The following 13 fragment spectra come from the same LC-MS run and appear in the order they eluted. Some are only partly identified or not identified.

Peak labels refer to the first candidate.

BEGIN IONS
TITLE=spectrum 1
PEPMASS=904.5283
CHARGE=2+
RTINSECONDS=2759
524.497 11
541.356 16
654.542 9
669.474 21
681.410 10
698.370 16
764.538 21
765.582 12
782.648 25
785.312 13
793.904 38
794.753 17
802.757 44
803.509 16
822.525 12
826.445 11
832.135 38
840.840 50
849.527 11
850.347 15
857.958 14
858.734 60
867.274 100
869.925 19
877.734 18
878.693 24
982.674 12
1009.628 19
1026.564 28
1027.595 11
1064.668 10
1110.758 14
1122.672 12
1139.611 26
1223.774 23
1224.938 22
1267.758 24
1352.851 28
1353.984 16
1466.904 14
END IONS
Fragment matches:
y9: 1026.564
y10 +I: 1139.611
b5: 541.356
b9: 982.674
b10 +K: 1110.758
b11 +I: 1223.774
b12 +E: 1352.851
b13 +N: 1466.904
b7-H2O: 764.538
Match: KGKNIKIISKIENHEG
Match probability: 90%
Alternative assignments: none
Cleavages seen: 8 of 15
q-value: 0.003
Order not fixed by the main ion series: K1-I5, I8-S9, H14-G16

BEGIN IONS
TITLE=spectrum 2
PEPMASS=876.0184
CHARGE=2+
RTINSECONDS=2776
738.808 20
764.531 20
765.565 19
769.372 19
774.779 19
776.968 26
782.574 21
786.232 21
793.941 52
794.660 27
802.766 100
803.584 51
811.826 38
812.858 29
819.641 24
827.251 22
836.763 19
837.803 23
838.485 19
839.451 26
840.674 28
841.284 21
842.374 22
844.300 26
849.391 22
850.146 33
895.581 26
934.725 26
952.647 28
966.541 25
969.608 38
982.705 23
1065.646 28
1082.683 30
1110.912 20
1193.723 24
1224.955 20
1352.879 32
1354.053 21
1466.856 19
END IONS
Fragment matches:
y6: 769.372
b8: 895.581
b12: 1352.879
b13 +N: 1466.856
b7-H2O: 764.531
b14-NH3 2+: 793.941
Match: KGKNIKIISKIENHE
Match probability: 75%
Alternative assignments: none

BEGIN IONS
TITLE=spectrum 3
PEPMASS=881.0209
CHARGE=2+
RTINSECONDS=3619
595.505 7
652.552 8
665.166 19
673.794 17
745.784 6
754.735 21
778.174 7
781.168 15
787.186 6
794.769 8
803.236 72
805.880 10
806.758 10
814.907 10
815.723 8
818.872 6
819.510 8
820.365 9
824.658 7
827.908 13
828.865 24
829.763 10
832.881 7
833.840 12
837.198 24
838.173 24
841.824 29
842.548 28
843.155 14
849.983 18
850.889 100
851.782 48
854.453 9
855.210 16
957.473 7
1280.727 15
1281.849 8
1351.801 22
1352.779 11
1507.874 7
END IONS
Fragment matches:
y12: 1280.727
y13 +A: 1351.801
y14 +R: 1507.874
Match: RPRAPIIAVTRNPQTA
Match probability: 60%
Alternative assignments: none

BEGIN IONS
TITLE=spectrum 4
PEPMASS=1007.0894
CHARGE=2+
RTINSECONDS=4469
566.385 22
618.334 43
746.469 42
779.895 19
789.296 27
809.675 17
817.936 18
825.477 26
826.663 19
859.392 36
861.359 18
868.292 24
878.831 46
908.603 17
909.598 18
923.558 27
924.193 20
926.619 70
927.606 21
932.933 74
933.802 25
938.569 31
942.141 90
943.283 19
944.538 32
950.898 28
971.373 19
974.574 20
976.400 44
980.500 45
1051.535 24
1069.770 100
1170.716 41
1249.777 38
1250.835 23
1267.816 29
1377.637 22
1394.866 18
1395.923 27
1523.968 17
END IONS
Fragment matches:
y7: 746.469
b8: 944.538
b13: 1523.968
y13-NH3: 1394.866
b7-H2O: 825.477
b11-H2O: 1249.777
Match: EKSKEQLTPLIKKAGTEL
Match probability: 90%
Alternative assignments: none
Cleavages seen: 3 of 17
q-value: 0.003
Order not fixed by the main ion series: E1-T8, P9-I11, A14-L18

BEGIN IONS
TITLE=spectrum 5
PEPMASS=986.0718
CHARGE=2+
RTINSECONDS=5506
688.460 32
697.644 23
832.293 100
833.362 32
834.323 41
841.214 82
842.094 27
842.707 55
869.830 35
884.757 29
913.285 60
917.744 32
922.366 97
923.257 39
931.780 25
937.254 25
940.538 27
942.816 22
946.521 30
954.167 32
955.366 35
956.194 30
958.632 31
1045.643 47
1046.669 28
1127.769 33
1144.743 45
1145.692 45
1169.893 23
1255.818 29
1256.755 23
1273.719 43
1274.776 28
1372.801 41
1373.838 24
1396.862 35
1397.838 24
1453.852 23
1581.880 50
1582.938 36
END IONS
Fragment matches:
y7: 688.460
y9 +RN: 958.632
y10 +S: 1045.643
y11 +V: 1144.743
y12 +E: 1273.719
y13 +V: 1372.801
b14: 1453.852
b15 +K: 1581.880
y9-H2O: 940.538
y12-NH3: 1256.755
Match: VSTPTLVEVSRNLGKVGSK
Match probability: 90%
Alternative assignments: none
Cleavages seen: 8 of 18
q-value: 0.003
Order not fixed by the main ion series: V1-L6, R11-N12, L13-G14, V16-K19

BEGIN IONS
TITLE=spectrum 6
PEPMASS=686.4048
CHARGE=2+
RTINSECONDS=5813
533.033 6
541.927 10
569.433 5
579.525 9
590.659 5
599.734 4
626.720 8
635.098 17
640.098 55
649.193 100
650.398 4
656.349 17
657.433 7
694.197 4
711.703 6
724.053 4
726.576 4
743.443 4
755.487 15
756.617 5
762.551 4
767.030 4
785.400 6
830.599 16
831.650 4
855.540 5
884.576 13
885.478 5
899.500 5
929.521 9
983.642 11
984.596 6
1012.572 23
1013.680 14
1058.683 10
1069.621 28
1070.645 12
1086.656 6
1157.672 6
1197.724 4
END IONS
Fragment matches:
y7: 743.443
y9 +VS: 929.521
y11 +VE: 1157.672
b8: 899.500
b9 +L: 1012.572
b10 +G: 1069.621
b11 +K: 1197.724
a9: 984.596
Match: TLVEVSRNLGKVG
Match probability: 85%
Alternative assignments: none
Cleavages seen: 7 of 12
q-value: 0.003
Order not fixed by the main ion series: T1-L2, V3-E4, V5-S6, R7-N8, V12-G13

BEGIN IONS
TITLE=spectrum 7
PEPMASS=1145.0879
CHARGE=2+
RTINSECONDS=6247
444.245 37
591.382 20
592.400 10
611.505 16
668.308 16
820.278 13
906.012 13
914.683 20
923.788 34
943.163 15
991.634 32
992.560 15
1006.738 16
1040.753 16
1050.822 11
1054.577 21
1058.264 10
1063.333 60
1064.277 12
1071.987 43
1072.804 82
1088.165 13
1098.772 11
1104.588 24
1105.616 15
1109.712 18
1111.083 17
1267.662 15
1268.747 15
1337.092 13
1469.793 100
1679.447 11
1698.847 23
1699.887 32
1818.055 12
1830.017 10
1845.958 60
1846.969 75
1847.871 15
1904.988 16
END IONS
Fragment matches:
y4: 444.245
b10: 1104.588
b11 +Y: 1267.662
b13 +SD: 1469.793
b15 +TQ: 1698.847
b16 +F: 1845.958
b16 13C: 1846.969
Match: RKTPQGPPEIYSDTQFPSLQ
Match probability: 90%
Alternative assignments: none
Cleavages seen: 5 of 19
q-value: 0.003
Order not fixed by the main ion series: R1-I10, S12-D13, T14-Q15, P17-Q20

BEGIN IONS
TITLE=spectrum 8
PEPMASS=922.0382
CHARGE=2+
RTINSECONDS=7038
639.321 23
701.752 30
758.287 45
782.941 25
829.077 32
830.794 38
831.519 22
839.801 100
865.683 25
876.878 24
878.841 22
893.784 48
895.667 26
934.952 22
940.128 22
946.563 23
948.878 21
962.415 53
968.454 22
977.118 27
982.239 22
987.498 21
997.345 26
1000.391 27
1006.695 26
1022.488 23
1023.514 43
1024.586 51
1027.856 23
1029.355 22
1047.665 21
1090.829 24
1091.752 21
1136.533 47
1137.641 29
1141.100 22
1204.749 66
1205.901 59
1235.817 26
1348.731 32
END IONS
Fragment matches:
y5: 639.321
y8 +NRN: 1023.514
y11 +LVL: 1348.731
b11: 1204.749
Match: IPVGKLVLNRNPVNYF
Match probability: 60%
Alternative assignments: none

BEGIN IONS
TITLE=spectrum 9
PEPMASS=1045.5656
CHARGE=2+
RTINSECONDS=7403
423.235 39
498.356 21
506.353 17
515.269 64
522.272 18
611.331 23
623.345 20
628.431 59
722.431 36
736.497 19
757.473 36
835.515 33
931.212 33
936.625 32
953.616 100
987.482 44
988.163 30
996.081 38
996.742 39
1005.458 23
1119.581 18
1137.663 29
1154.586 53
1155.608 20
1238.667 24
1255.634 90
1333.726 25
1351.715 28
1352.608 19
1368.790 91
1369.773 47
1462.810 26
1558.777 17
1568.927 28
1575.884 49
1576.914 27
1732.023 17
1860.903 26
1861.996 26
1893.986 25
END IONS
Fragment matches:
y4: 515.269
y10: 1154.586
y11 +T: 1255.634
y17: 1893.986
b4: 423.235
b5 +V: 522.272
b6 +T: 623.345
b7 +V: 722.431
b8 +L: 835.515
b11 +TNS: 1137.663
b13 +PV: 1333.726
b14 +E: 1462.810
b15 +L: 1575.884
b16 +R: 1732.023
y5-NH3: 611.331
y11-NH3: 1238.667
y12-NH3: 1351.715
y18-NH3 2+: 987.482
b11-H2O: 1119.581
b15-NH3: 1558.777
y10 13C: 1155.608
b15 13C: 1576.914
Match: VPPEVTVLTNSPVELREPN
Match probability: 98%
Alternative assignments: none
Cleavages seen: 12 of 18
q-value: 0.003
Order not fixed by the main ion series: V1-P2, P3-E4, N10-S11, P12-V13, E17-N19

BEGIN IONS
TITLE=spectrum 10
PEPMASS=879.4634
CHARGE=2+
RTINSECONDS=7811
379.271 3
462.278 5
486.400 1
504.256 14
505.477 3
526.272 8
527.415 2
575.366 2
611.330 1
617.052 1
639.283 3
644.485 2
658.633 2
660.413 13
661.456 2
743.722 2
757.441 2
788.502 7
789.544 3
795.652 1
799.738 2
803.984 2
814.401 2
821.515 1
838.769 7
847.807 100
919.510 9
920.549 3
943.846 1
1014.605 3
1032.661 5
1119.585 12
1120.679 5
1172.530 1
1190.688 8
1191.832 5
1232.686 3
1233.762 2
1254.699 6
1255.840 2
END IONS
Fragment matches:
y5: 504.256
y8 +MKR: 919.510
y10 +SL: 1119.585
y11 +I: 1232.686
b11: 1254.699
y9-H2O: 1014.605
b11-CH4SO: 1190.688
Match: (-17.03)-QPLGM(+15.99)ISLMKRPPGFS
Match probability: 90%
Alternative assignments: none
Cleavages seen: 4 of 15
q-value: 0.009
Order not fixed by the main ion series: Q1-M5, S7-L8, M9-R11, P12-S16

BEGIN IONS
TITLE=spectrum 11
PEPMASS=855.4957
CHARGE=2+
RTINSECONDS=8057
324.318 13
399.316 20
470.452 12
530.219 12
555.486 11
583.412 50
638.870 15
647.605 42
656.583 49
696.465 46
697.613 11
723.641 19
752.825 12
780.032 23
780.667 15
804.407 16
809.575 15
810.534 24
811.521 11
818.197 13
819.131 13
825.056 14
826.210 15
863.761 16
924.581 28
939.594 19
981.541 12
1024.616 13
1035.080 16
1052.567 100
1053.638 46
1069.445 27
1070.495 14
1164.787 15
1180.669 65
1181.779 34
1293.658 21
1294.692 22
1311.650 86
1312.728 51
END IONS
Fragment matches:
b6: 696.465
b9 +NNG: 981.541
b10 +A: 1052.567
b11 +K: 1180.669
b12-H2O: 1293.658
b12-NH3: 1294.692
Match: (+42.01)-ASRLLLNNGAKMPILG
Match probability: 55%
Alternative assignments: LRQREKRPNTAQRG [5%]

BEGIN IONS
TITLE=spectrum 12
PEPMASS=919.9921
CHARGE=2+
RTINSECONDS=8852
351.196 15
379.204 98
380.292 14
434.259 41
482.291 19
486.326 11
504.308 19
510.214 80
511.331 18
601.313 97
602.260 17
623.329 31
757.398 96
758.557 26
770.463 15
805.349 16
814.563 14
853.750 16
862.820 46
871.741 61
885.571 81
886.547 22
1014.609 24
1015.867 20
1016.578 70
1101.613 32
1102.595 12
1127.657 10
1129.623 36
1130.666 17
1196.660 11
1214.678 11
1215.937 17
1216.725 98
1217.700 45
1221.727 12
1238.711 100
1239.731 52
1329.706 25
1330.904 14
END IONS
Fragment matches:
y6: 601.313
y7 +R: 757.398
y9 +MK: 1016.578
y10 +L: 1129.623
y12 +IS: 1329.706
b4: 379.204
b6 +MI: 623.329
b11: 1238.711
y8-H2O 2+: 434.259
b11 13C: 1239.731
Match: (-17.03)-QPLGMISLMKRPPGFSP
Match probability: 90%
Alternative assignments: none
Cleavages seen: 7 of 16
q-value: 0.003
Order not fixed by the main ion series: Q1-G4, M9-K10, P12-P17

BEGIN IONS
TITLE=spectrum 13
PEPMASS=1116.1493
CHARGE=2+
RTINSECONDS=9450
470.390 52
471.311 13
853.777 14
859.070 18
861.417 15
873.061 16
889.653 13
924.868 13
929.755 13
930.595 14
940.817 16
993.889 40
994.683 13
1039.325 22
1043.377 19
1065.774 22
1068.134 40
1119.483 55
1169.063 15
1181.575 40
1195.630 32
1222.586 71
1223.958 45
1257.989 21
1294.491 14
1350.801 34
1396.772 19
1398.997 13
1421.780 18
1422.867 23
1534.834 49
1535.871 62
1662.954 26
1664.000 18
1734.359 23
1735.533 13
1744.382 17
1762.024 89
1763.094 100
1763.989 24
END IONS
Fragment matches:
y14: 1535.871
y16 +EV: 1763.989
b11: 1222.586
b13 +KA: 1421.780
b14 +I: 1534.834
b16 +GA: 1662.954
b17 +V: 1762.024
Match: VGPVDEVRELQKAIGAVPLIQ
Match probability: 90%
Alternative assignments: none
Cleavages seen: 7 of 20
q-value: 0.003
Order not fixed by the main ion series: V1-D5, E6-V7, R8-Q11, K12-A13, G15-A16, P18-Q21

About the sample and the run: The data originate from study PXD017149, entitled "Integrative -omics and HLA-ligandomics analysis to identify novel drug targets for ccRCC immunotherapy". The biological material was derived from Homo sapiens. HLA class I (W6/32) and class II (Tü39, L243) peptide complexes immunoaffinity purified from tissue; peptides analysed by reversed-phase nanoLC-MS/MS on LTQ Orbitrap, five technical replicates per sample; Proteome Discoverer search, unspecific cleavage, 5% FDR. Sample conditions: material: tumor tissue; clinical group: clear cell renal cell carcinoma; extract: HLA class II peptides (Tü39 and L243 immunoprecipitation). The analysis was done without digesting the sample with a protease. Instrument = LTQ Orbitrap; fragmentation = CID.